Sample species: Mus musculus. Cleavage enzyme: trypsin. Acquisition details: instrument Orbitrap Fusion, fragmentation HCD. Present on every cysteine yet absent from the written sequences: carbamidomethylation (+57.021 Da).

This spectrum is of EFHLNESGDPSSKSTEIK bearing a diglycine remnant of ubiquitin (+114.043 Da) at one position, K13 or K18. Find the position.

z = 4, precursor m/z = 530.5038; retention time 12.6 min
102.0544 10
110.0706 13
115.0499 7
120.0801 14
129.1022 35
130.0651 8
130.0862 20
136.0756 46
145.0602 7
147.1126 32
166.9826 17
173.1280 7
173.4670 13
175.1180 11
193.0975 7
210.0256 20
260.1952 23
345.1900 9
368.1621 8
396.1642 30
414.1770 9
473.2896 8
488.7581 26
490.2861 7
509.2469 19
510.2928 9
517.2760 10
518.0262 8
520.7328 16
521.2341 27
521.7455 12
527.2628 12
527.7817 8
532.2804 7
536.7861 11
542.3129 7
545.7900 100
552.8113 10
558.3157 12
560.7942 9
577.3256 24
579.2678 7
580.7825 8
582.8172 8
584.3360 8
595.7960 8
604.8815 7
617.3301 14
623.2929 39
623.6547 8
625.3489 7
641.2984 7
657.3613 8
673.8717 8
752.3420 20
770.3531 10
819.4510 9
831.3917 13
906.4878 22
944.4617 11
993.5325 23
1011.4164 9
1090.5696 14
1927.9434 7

The fragment evidence, y1 at 147.1126, y2 at 260.1952 and y5 at 577.3256, agrees with K13 but not with K18. The position is K13, as in EFHLNESGDPSSK[GG]STEIK.

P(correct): 99%
Fragment annotation: 545.7900 is y9++, 623.2929 is b5-H2O, 129.1022 is y1-H2O, 147.1126 is y1, 396.1642 is b3-H2O, 488.7581 is y8-NH3++, 577.3256 is y5, 260.1952 is y2, 993.5325 is y8, 906.4878 is y7, 752.3420 is b6-H2O, 130.0862 is y1-NH3, 509.2469 is b4-H2O, 120.0801 is imm F, 1090.5696 is y9, 110.0706 is imm H, 527.2628 is b4, 536.7861 is y9-H2O++, 770.3531 is b6, 102.0544 is a1, 1011.4164 is b9-H2O, 414.1770 is b3, 819.4510 is y6, 490.2861 is y4, 145.0602 is SG internal, 641.2984 is b5